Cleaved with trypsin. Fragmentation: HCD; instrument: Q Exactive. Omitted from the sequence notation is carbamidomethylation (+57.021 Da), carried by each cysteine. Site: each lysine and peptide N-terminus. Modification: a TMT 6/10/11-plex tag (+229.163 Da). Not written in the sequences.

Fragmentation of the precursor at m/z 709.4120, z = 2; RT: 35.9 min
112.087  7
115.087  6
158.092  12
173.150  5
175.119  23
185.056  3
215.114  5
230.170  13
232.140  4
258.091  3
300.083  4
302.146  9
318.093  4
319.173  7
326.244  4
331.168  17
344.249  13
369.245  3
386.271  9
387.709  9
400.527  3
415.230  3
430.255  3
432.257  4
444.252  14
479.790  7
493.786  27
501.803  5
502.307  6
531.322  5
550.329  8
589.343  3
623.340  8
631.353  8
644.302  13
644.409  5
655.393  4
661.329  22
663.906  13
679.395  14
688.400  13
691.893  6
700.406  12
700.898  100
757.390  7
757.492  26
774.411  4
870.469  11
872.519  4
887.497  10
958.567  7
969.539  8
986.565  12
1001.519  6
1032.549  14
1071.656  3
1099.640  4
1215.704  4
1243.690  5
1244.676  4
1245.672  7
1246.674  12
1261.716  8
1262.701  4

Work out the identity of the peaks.
175.12 y1 +R, 232.14 y2 +G, 319.17 y3 +S, 432.26 y4 +I, 531.32 y5 +V, 644.41 y6 +I, 757.49 y7 +I, 872.52 y8 +D, 1032.55 y9 +C, 386.27 b1 +R, 661.33 b3 +CD, 774.41 b4 +I, 887.50 b5 +I, 444.25 b5²⁺, 986.57 b6 +V, 493.79 b6²⁺, 1099.64 b7 +I, 550.33 b7²⁺, 158.09 y1-NH3, 215.11 y2-NH3, 302.15 y3-NH3, 415.23 y4-NH3, 644.30 b3-NH3, 757.39 b4-NH3, 870.47 b5-NH3, 969.54 b6-NH3, 958.57 a6, 1071.66 a7, 700.41 p-H2O²⁺, 700.90 p-NH3²⁺, 326.24 IIV internal, 112.09 imm. R-NH3, 230.17 whole tag

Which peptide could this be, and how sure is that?
RCDIIVISGR (confident, 99%)